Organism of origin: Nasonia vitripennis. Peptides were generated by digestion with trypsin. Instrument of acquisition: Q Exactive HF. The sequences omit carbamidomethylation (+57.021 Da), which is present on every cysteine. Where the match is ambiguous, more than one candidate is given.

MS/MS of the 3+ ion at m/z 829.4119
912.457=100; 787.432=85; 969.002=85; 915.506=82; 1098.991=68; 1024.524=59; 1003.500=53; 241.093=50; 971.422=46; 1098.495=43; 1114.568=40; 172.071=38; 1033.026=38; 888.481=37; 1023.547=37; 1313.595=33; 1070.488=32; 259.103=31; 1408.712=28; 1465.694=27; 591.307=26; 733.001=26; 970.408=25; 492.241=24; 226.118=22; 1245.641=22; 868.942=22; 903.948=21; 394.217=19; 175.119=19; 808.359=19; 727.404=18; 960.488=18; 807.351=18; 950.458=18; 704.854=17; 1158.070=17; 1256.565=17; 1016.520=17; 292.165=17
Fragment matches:
y1: 175.119
y4: 492.241
y5: 591.307
y7: 787.432
y7^2: 394.217
y8: 888.481
y9: 1003.500
y11: 1245.641
y12: 1408.712
y12^2: 704.854
y15^2: 868.942
y16^2: 912.457
y17^2: 969.002
y18^2: 1033.026
y19^2: 1114.568
y20^2: 1158.070
b2: 172.071
b3: 259.103
y16-NH3^2: 903.948
y17-NH3^2: 960.488
y18-NH3^2: 1024.524
b3-H2O: 241.093
b13-H2O: 1465.694
Candidates:
#1 NGSYQLSNTLYNKDTPVVETSR	99%
Chemical formula: C106H168N30O39
Precursor error: +2.2 ppm
Explained intensity: 62%
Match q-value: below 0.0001
Source protein: Eukaryotic translation initiation factor 4 gamma 3-like (A0A7M6UG08)
Organism: Nasonia vitripennis
Observed mass: 2485.214 Da